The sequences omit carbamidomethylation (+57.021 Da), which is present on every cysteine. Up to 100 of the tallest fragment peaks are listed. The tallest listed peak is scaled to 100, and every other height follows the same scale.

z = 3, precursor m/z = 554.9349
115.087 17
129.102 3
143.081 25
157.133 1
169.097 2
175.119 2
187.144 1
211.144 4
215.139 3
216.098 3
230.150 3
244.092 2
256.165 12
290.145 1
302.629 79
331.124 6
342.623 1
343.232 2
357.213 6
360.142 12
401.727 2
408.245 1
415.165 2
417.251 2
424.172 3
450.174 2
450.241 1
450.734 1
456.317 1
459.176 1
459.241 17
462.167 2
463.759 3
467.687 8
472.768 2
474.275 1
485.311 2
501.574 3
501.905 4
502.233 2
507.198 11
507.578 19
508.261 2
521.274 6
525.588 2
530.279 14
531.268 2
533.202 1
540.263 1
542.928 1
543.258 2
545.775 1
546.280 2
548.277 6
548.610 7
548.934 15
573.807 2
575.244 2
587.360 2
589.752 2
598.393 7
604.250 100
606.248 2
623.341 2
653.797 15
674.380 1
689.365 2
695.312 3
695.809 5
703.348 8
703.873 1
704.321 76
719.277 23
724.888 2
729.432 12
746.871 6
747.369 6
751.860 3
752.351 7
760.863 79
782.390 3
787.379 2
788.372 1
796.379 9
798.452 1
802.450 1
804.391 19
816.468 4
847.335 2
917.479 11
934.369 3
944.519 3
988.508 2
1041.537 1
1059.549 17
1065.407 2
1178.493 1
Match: AAITKIMSQDPGCDR (confident, 99%)
Elemental formula: C67H115N21O24S2
Calculated monoisotopic mass: 1661.7865 Da
Share of listed intensity explained: 82%
Cleavages seen: 14 of 14
Precursor neutral mass: 1661.783 Da
Stretches of unproven order: none
Assigned peaks: 175.119 -> y1 | 290.145 -> y2 | 450.174 -> y3 | 507.198 -> y4 | 604.250 -> y5 | 302.629 -> y5²⁺ | 719.277 -> y6 | 360.142 -> y6²⁺ | 847.335 -> y7 | 424.172 -> y7²⁺ | 934.369 -> y8 | 467.687 -> y8²⁺ | 1065.407 -> y9 | 533.202 -> y9²⁺ | 1178.493 -> y10 | 589.752 -> y10²⁺ | 653.797 -> y11²⁺ | 704.321 -> y12²⁺ | 760.863 -> y13²⁺ | 507.578 -> y13³⁺ | 796.379 -> y14²⁺ | 143.081 -> b2 | 256.165 -> b3 | 357.213 -> b4 | 485.311 -> b5 | 598.393 -> b6 | 729.432 -> b7 | 816.468 -> b8 | 944.519 -> b9 | 472.768 -> b9²⁺ | 1059.549 -> b10 | 530.279 -> b10²⁺ | 415.165 -> y7-H2O²⁺ | 459.176 -> y8-NH3²⁺ | 695.312 -> y12-H2O²⁺ | 695.809 -> y12-NH3²⁺ | 751.860 -> y13-H2O²⁺ | 752.351 -> y13-NH3²⁺ | 787.379 -> y14-H2O²⁺ | 798.452 -> b8-H2O | 463.759 -> b9-H2O²⁺ | 1041.537 -> b10-H2O | 521.274 -> b10-H2O²⁺ | 115.087 -> a2 | 548.934 -> precursor-H2O³⁺ | 187.144 -> internal IT-CO | 215.139 -> internal IT | 216.098 -> internal SQ | 230.150 -> internal TK | 244.092 -> internal QD | 331.124 -> internal SQD | 343.232 -> internal ITK | 456.317 -> internal ITKI | 462.167 -> internal MSQD | 474.275 -> internal TKIM

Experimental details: The sample: run type: standard. MS2 fragmentation method: HCD. Source: synthetic peptides.